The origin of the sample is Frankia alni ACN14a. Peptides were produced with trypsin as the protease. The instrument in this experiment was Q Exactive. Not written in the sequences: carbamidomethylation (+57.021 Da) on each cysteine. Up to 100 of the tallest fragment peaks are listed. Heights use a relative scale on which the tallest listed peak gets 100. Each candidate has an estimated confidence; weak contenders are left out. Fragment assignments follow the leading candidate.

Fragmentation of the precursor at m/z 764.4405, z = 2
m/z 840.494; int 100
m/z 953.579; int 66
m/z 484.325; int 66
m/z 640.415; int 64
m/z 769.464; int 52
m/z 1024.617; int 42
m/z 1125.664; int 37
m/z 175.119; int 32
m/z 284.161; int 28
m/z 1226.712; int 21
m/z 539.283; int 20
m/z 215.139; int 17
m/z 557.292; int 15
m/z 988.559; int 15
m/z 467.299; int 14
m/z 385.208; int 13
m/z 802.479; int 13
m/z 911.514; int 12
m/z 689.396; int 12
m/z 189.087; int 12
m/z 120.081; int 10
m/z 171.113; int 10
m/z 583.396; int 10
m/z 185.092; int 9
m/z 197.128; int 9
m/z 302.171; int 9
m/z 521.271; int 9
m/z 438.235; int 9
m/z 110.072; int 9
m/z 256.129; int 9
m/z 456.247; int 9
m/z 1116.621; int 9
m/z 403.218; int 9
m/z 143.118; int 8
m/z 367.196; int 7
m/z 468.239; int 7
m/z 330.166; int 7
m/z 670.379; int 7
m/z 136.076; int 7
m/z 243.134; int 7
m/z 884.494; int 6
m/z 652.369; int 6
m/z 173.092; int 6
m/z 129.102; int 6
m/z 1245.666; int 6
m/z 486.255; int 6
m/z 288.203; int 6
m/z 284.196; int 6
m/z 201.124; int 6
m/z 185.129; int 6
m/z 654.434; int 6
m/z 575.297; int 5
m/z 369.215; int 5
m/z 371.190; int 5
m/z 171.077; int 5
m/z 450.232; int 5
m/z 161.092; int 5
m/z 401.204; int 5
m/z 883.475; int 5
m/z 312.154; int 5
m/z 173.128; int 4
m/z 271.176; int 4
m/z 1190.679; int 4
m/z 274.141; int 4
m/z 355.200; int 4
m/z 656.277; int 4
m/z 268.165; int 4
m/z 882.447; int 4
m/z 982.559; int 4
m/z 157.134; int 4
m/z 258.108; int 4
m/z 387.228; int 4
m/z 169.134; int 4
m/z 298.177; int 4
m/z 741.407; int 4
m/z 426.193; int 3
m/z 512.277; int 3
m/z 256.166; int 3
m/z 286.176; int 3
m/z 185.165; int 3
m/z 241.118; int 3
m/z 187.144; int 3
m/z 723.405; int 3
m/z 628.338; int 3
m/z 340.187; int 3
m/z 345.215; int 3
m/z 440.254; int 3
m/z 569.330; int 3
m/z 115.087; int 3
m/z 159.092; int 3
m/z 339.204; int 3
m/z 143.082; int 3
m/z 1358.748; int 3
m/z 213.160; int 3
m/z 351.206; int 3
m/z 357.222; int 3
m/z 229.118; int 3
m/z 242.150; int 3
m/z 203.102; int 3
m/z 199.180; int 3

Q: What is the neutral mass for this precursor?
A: 1526.866 Da, from (m/z − 1.00728) × 2.

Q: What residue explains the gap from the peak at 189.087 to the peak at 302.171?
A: The peaks are 113.084 apart, matching leucine or isoleucine (L/I) with residue mass 113.084.

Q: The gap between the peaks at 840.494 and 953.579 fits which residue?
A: Gap of 113.085 observed, consistent with residue mass 113.084 for leucine or isoleucine (L/I).

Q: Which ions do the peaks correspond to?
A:
y1 +R: 175.119
y2 +I: 288.203
y4 +PV: 484.325
y5 +V: 583.396
y6 +G: 640.415
y7 +E: 769.464
y8 +A: 840.494
y9 +L: 953.579
y10 +A: 1024.617
y11 +T: 1125.664
y12 +T: 1226.712
b2 +TS: 189.087
b3 +L: 302.171
b4 +T: 403.218
y2-NH3: 271.176
y4-NH3: 467.299
b2-H2O: 171.077
b3-H2O: 284.161
b4-H2O: 385.208
b5-H2O: 486.255
b6-H2O: 557.292
b7-H2O: 670.379
a2: 161.092
int(AL-CO): 157.134
int(VP-CO): 169.134
int(TA): 173.092
int(SL-CO): 173.128
int(TT-H2O): 185.092
int(AL): 185.129
int(VI-CO): 185.165
int(LT-CO): 187.144
int(VP): 197.128
int(SL): 201.124
int(TT): 203.102
int(VI): 213.160
int(LT): 215.139
int(TTA-H2O): 256.129
int(ALA): 256.166
int(AEG): 258.108
int(TAL-H2O): 268.165
int(TTA): 274.141
int(TAL): 286.176
int(LAEG): 371.190

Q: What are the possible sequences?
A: TSLTTALAEGVPVIR
Probability correct: 99%
Alternatives: nothing close

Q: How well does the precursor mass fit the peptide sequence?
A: The deviation from the calculated m/z of 764.4407 is -0.2 ppm.

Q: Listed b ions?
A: b2, b3 and b4.